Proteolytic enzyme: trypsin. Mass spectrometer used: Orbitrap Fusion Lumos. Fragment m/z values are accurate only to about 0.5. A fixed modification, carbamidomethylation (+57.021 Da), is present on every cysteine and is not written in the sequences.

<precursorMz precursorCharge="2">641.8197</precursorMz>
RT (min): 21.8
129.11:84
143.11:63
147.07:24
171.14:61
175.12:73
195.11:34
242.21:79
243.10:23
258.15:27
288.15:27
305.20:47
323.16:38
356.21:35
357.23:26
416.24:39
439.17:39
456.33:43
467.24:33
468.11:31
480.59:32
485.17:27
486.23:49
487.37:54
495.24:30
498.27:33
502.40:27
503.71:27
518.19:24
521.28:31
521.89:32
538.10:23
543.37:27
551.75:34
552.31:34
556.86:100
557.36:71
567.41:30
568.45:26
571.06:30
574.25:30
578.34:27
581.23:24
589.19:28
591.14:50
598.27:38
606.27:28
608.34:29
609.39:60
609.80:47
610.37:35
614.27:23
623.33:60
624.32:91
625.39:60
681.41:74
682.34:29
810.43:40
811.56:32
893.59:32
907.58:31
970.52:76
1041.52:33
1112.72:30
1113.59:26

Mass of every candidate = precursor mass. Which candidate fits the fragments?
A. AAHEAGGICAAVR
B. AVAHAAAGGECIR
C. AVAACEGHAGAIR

Choice C, AVAACEGHAGAIR. Ion types: b and y; matched: 7 for A, 10 for B and 17 for C.

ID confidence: 99%
Labelled peaks: 556.86: y11++ | 624.32: y6 | 242.21: b3 | 970.52: y9 | 681.41: y7 | 175.12: y1 | 143.11: a2 | 171.14: b2 | 487.37: y5 | 810.43: y8 | 416.24: y4 | 1041.52: y10 | 521.28: y10++ | 574.25: a6 | 1112.72: y11 | 682.34: y7 M+1 | 606.27: y12++ or y6-H2O | 288.15: y2 | 1113.59: y11 M+1